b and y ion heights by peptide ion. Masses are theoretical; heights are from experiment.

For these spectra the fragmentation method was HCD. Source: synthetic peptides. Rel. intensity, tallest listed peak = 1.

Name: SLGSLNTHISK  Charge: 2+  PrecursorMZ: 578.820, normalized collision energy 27
[
1. [147.113,0.06] (y1)
2. [201.123,0.48] (b2)
3. [234.145,0.23] (y2)
4. [258.145,0.12] (b3)
5. [345.177,0.08] (b4)
6. [347.229,0.09] (y3)
7. [350.193,0.01] (y6++)
8. [406.735,0.04] (y7++)
9. [450.251,0.07] (y8++)
10. [458.261,0.02] (b5)
11. [478.762,0.65] (y9++)
12. [484.288,0.09] (y4)
13. [505.767,0.01] (b10++)
14. [535.304,0.15] (y10++)
15. [572.304,0.11] (b6)
16. [585.336,0.10] (y5)
17. [673.352,0.01] (b7)
18. [699.378,0.24] (y6)
19. [810.410,0.08] (b8)
20. [812.462,0.16] (y7)
21. [899.495,0.12] (y8)
22. [923.495,0.09] (b9)
23. [956.516,1.00] (y9)
24. [1010.527,0.04] (b10)
25. [1069.600,0.01] (y10)
]

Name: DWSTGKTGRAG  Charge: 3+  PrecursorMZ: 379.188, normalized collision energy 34
[
1. [147.076,0.02] (y2)
2. [231.127,0.01] (y5++)
3. [295.174,0.11] (y6++)
4. [302.114,0.07] (b2)
5. [303.178,0.02] (y3)
6. [323.685,0.18] (y7++)
7. [360.199,0.32] (y4)
8. [374.209,0.24] (y8++)
9. [417.725,0.47] (y9++)
10. [461.247,1.00] (y5)
11. [510.765,0.01] (y10++)
12. [589.342,0.13] (y6)
13. [646.363,0.49] (y7)
14. [747.411,0.06] (y8)
15. [834.443,0.03] (y9)
]

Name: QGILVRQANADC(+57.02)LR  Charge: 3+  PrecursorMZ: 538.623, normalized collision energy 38
[
1. [175.119,0.41] (y1)
2. [186.087,0.18] (b2)
3. [224.620,0.01] (y3++)
4. [288.203,0.09] (y2)
5. [299.171,0.09] (b3)
6. [448.234,0.79] (y3)
7. [474.222,0.01] (y8++)
8. [552.272,0.39] (y9++)
9. [563.261,0.28] (y4)
10. [601.807,0.69] (y10++)
11. [634.298,0.31] (y5)
12. [658.349,1.00] (y11++)
13. [663.833,0.02] (b12++)
14. [667.425,0.05] (b6)
15. [714.891,0.44] (y12++)
16. [720.375,0.01] (b13++)
17. [743.401,0.45] (y13++)
18. [748.341,0.25] (y6)
19. [795.484,0.02] (b7)
20. [819.378,0.17] (y7)
21. [866.521,0.01] (b8)
22. [947.436,0.18] (y8)
]

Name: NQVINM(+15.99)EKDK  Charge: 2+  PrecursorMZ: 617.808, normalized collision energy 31
[
1. [147.113,0.28] (y1)
2. [243.109,1.00] (b2)
3. [262.140,0.10] (y2)
4. [342.177,0.54] (b3)
5. [447.223,0.07] (y7++)
6. [496.758,0.07] (y8++)
7. [560.787,0.08] (y9++)
8. [780.356,0.43] (y6)
9. [893.440,0.73] (y7)
10. [992.508,0.76] (y8)
]

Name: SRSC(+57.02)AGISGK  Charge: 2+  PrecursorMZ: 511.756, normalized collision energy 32
[
1. [147.113,0.58] (y1)
2. [204.134,0.75] (y2)
3. [244.140,0.07] (b2)
4. [291.166,1.00] (y3)
5. [310.134,0.08] (b6++)
6. [366.677,0.03] (b7++)
7. [410.193,0.07] (b8++)
8. [461.272,0.11] (y5)
9. [491.203,0.04] (b4)
10. [532.309,0.07] (y6)
11. [562.240,0.12] (b5)
12. [619.262,0.75] (b6)
13. [692.340,0.03] (y7)
14. [732.346,0.90] (b7)
15. [779.372,0.19] (y8)
16. [819.378,0.53] (b8)
17. [876.399,0.50] (b9)
]

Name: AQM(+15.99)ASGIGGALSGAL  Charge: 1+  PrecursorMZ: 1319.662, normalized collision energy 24
[
1. [347.138,0.04] (b3)
2. [347.193,0.03] (y4)
3. [418.175,0.04] (b4)
4. [460.277,0.03] (y5)
5. [505.208,0.06] (b5)
6. [531.314,0.02] (y6)
7. [562.229,0.10] (b6)
8. [588.335,0.03] (y7)
9. [645.357,0.49] (y8)
10. [675.313,0.71] (b7)
11. [732.334,0.24] (b8)
12. [758.441,0.17] (y9)
13. [789.356,0.16] (b9)
14. [815.462,0.41] (y10)
15. [860.393,0.69] (b10)
16. [902.494,0.28] (y11)
17. [973.477,0.95] (b11)
18. [1060.509,0.59] (b12)
19. [1117.531,0.24] (b13)
20. [1120.567,0.20] (y13)
21. [1188.568,1.00] (b14)
22. [1248.625,0.02] (y14)
]

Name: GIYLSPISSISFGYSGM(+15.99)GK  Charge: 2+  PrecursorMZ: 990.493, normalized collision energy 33
[
1. [147.113,0.02] (y1)
2. [171.113,0.17] (b2)
3. [204.134,0.10] (y2)
4. [334.176,1.00] (b3)
5. [351.170,0.03] (y3)
6. [408.191,0.11] (y4)
7. [447.260,0.16] (b4)
8. [495.223,0.24] (y5)
9. [534.292,0.20] (b5)
10. [631.345,0.03] (b6)
11. [658.286,0.11] (y6)
12. [715.308,0.44] (y7)
13. [723.850,0.11] (y14++)
14. [862.376,0.24] (y8)
15. [949.408,0.60] (y9)
16. [1062.492,0.15] (y10)
17. [1149.525,0.22] (y11)
18. [1236.557,0.36] (y12)
19. [1349.641,0.06] (y13)
20. [1446.693,0.60] (y14)
21. [1533.725,0.21] (y15)
]

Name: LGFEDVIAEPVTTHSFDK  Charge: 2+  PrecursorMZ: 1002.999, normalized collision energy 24
[
1. [147.113,0.01] (y1)
2. [262.140,0.03] (y2)
3. [318.181,0.02] (b3)
4. [409.208,0.02] (y3)
5. [447.224,0.05] (b4)
6. [496.240,0.09] (y4)
7. [562.251,0.15] (b5)
8. [616.301,0.03] (y11++)
9. [661.319,0.32] (b6)
10. [672.843,0.01] (y12++)
11. [722.378,0.03] (y13++)
12. [734.347,0.06] (y6)
13. [774.403,0.22] (b7)
14. [779.891,0.04] (y14++)
15. [835.394,0.09] (y7)
16. [844.412,0.05] (y15++)
17. [845.440,0.15] (b8)
18. [917.947,0.06] (y16++)
19. [929.947,0.04] (b17++)
20. [934.463,0.01] (y8)
21. [946.457,0.04] (y17++)
22. [974.483,0.24] (b9)
23. [1031.516,1.00] (y9)
24. [1160.558,0.38] (y10)
25. [1170.604,0.03] (b11)
26. [1231.595,0.78] (y11)
27. [1271.652,0.01] (b12)
28. [1344.679,0.52] (y12)
29. [1443.748,0.10] (y13)
30. [1509.758,0.03] (b14)
31. [1558.775,0.08] (y14)
32. [1687.817,0.01] (y15)
33. [1743.859,0.01] (b16)
34. [1858.886,0.01] (b17)
]

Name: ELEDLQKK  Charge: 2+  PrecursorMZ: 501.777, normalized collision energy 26
[
1. [147.113,0.21] (y1)
2. [243.134,0.26] (b2)
3. [275.208,0.19] (y2)
4. [316.192,0.06] (y5++)
5. [380.714,0.19] (y6++)
6. [403.266,0.12] (y3)
7. [437.256,0.26] (y7++)
8. [487.203,0.05] (b4)
9. [516.350,0.35] (y4)
10. [600.288,0.02] (b5)
11. [631.377,0.50] (y5)
12. [728.346,0.01] (b6)
13. [760.420,1.00] (y6)
14. [856.441,0.08] (b7)
15. [873.504,0.06] (y7)
]

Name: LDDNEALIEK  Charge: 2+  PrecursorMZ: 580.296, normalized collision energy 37
[
1. [147.113,0.68] (y1)
2. [229.118,0.67] (b2)
3. [276.155,0.87] (y2)
4. [344.145,0.18] (b3)
5. [389.239,1.00] (y3)
6. [458.188,0.04] (b4)
7. [502.324,0.64] (y4)
8. [573.361,0.60] (y5)
9. [587.231,0.07] (b5)
10. [658.268,0.35] (b6)
11. [702.403,0.22] (y6)
12. [771.352,0.05] (b7)
13. [816.446,0.19] (y7)
14. [931.473,0.34] (y8)
15. [1046.500,0.38] (y9)
]

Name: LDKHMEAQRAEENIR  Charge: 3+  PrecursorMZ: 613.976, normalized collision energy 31
[
1. [175.119,0.06] (y1)
2. [229.118,0.04] (b2)
3. [357.213,0.03] (b3)
4. [402.246,0.02] (y3)
5. [494.272,0.02] (b4)
6. [508.268,0.01] (y8++)
7. [531.289,0.02] (y4)
8. [543.786,0.14] (y9++)
9. [608.307,0.47] (y10++)
10. [625.313,0.03] (b5)
11. [655.320,0.02] (b11++)
12. [660.331,0.02] (y5)
13. [673.828,0.63] (y11++)
14. [731.368,0.02] (y6)
15. [742.357,1.00] (y12++)
16. [754.355,0.02] (b6)
17. [776.862,0.02] (b13++)
18. [806.405,0.10] (y13++)
19. [833.404,0.01] (b14++)
20. [863.918,0.08] (y14++)
]

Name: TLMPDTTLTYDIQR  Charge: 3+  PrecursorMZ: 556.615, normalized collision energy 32
[
1. [175.119,0.23] (y1)
2. [215.139,0.96] (b2)
3. [303.178,0.15] (y2)
4. [346.180,0.06] (b3)
5. [347.680,0.05] (y5++)
6. [398.203,0.02] (y6++)
7. [416.262,0.59] (y3)
8. [531.289,0.92] (y4)
9. [613.307,0.03] (y10++)
10. [694.352,1.00] (y5)
11. [795.400,0.94] (y6)
12. [908.484,0.23] (y7)
13. [1009.531,0.03] (y8)
]